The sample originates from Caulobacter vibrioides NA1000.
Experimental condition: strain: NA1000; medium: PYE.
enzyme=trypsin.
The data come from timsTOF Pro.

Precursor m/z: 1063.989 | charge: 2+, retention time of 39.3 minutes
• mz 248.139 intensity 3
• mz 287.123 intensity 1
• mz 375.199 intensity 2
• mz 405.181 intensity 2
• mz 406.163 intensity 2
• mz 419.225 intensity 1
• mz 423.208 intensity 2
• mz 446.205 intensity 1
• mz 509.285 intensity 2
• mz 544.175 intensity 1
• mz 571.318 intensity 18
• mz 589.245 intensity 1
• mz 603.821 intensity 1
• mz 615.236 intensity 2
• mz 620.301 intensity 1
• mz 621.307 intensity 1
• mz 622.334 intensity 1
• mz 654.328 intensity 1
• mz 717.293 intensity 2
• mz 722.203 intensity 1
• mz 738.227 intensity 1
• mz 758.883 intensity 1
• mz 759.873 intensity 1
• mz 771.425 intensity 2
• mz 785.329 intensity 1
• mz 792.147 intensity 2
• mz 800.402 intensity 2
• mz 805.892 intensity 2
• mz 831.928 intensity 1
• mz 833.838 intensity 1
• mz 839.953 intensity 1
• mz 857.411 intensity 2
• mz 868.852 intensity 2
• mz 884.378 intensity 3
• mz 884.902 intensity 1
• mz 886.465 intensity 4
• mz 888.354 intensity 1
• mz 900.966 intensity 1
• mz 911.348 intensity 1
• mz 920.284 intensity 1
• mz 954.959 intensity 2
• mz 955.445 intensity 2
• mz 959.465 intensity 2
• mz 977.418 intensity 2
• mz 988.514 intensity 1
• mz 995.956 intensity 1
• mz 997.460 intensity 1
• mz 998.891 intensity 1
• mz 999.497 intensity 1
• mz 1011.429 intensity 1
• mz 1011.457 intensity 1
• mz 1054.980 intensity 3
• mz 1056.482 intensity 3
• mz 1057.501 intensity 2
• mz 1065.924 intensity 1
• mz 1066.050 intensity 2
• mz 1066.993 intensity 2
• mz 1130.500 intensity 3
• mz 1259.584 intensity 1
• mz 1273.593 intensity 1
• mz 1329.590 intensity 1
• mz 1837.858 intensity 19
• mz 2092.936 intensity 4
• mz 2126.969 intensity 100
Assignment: MSAPGYQEFETDSIPVEAR
Assignment confidence: strong
Chemical formula: C92H139N23O33S
Calculated mass: 2125.9626 Da
Explained intensity: 66%
Cleavages seen: 7 of 18
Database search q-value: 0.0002
Species: Caulobacter vibrioides
Observed mass: 2125.963 Da
Order not fixed by the main ion series: M1-S2, P4-F9, E10-T11, S13-I14, P15-V16, E17-R19
Peak labels:
• mz 248.139 intensity 3 = n/a
• mz 287.123 intensity 1 = n/a
• mz 375.199 intensity 2 = y3
• mz 405.181 intensity 2 = n/a
• mz 406.163 intensity 2 = int. EFE
• mz 419.225 intensity 1 = n/a
• mz 423.208 intensity 2 = n/a
• mz 446.205 intensity 1 = int. PGYQ
• mz 509.285 intensity 2 = n/a
• mz 544.175 intensity 1 = n/a
• mz 571.318 intensity 18 = y5
• mz 589.245 intensity 1 = b6-H2O
• mz 603.821 intensity 1 = n/a
• mz 615.236 intensity 2 = n/a
• mz 620.301 intensity 1 = n/a
• mz 621.307 intensity 1 = n/a
• mz 622.334 intensity 1 = n/a
• mz 654.328 intensity 1 = n/a
• mz 717.293 intensity 2 = b7-H2O
• mz 722.203 intensity 1 = n/a
• mz 738.227 intensity 1 = n/a
• mz 758.883 intensity 1 = n/a
• mz 759.873 intensity 1 = n/a
• mz 771.425 intensity 2 = y7
• mz 785.329 intensity 1 = n/a
• mz 792.147 intensity 2 = n/a
• mz 800.402 intensity 2 = n/a
• mz 805.892 intensity 2 = n/a
• mz 831.928 intensity 1 = n/a
• mz 833.838 intensity 1 = n/a
• mz 839.953 intensity 1 = n/a
• mz 857.411 intensity 2 = n/a
• mz 868.852 intensity 2 = n/a
• mz 884.378 intensity 3 = n/a
• mz 884.902 intensity 1 = n/a
• mz 886.465 intensity 4 = y8
• mz 888.354 intensity 1 = n/a
• mz 900.966 intensity 1 = n/a
• mz 911.348 intensity 1 = n/a
• mz 920.284 intensity 1 = n/a
• mz 954.959 intensity 2 = y17 2+
• mz 955.445 intensity 2 = n/a
• mz 959.465 intensity 2 = n/a
• mz 977.418 intensity 2 = n/a
• mz 988.514 intensity 1 = n/a
• mz 995.956 intensity 1 = n/a
• mz 997.460 intensity 1 = n/a
• mz 998.891 intensity 1 = n/a
• mz 999.497 intensity 1 = n/a
• mz 1011.429 intensity 1 = b9
• mz 1011.457 intensity 1 = n/a
• mz 1054.980 intensity 3 = p-H2O 2+
• mz 1056.482 intensity 3 = n/a
• mz 1057.501 intensity 2 = n/a
• mz 1065.924 intensity 1 = n/a
• mz 1066.050 intensity 2 = n/a
• mz 1066.993 intensity 2 = n/a
• mz 1130.500 intensity 3 = n/a
• mz 1259.584 intensity 1 = n/a
• mz 1273.593 intensity 1 = n/a
• mz 1329.590 intensity 1 = n/a
• mz 1837.858 intensity 19 = y16
• mz 2092.936 intensity 4 = n/a
• mz 2126.969 intensity 100 = p